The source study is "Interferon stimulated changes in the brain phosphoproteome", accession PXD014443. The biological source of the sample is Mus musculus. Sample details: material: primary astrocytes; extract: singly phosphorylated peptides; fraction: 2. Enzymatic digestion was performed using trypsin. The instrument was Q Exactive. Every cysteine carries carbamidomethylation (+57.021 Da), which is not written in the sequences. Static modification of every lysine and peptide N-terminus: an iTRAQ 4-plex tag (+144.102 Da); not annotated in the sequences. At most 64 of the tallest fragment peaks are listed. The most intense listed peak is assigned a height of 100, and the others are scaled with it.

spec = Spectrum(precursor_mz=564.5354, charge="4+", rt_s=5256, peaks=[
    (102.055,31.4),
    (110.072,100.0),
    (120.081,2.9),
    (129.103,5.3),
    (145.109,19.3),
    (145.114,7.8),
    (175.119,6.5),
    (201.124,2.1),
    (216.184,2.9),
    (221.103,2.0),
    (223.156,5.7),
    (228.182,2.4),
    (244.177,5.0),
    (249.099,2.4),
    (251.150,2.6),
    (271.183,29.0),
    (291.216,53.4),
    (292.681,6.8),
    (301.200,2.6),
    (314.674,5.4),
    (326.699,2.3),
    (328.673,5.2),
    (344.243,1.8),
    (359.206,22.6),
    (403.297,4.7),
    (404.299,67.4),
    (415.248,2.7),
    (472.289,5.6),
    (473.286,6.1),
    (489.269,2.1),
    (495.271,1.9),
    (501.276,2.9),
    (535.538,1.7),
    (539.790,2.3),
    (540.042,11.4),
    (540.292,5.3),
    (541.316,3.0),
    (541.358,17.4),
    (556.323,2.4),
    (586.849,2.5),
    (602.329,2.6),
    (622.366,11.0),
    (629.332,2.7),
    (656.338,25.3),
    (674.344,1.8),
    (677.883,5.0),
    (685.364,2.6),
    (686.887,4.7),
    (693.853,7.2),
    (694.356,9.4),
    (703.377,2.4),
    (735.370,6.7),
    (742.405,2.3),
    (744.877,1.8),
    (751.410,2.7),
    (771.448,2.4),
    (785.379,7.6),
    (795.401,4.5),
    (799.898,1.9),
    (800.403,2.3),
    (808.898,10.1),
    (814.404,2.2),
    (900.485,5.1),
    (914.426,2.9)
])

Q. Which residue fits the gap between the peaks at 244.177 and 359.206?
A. The difference is 115.029, which corresponds to aspartate (D), residue mass 115.027.

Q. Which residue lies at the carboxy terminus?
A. Lysine [K].

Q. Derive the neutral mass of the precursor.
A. The expression (m/z − 1.00728) × 4 evaluates to 2254.112 Da.

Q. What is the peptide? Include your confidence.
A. VDLS(ph)DEEAKETEHLK
Assignment confidence: 0.99
Could also be: none

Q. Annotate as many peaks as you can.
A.
- Imm-E, 102.055
- Imm-H, 110.072
- tag ion, 145.109
- a1, 216.184
- internal HL-28, 223.156
- b1, 244.177
- internal HL, 251.150
- y3^2, 271.183
- y1, 291.216
- y4-18^2, 326.699
- internal AK, 344.243
- b2, 359.206
- y2, 404.299
- y8^3, 415.248
- b3, 472.289
- internal EAK, 473.286
- y10^3, 501.276
- prec-98^4, 540.042
- prec-98^4 13C, 540.292
- b4-98, 541.316
- y3, 541.358
- y7^2, 586.849
- internal EEAK, 602.329
- y8^2, 622.366
- b9-98^2, 629.332
- b5-98, 656.338
- y9-18^2, 677.883
- y9^2, 686.887
- b10-98^2, 693.853
- b10-98^2 13C, 694.356
- y10-18^2, 742.405
- y10^2, 751.410
- y5, 771.448
- b6-98, 785.379
- y11-17^2, 800.403
- b12-98^2, 808.898
- y6, 900.485
- b7-98, 914.426

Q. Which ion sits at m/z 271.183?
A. m/z 271.183 is assigned as y3^2, that is, the last 3 residues (HLK), charge 2+.

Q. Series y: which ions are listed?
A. y1, y2, y3, y5, y6, y7, y8, y9 and y10.

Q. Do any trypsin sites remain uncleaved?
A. The missed-cleavage count is 1, with no cut after K9.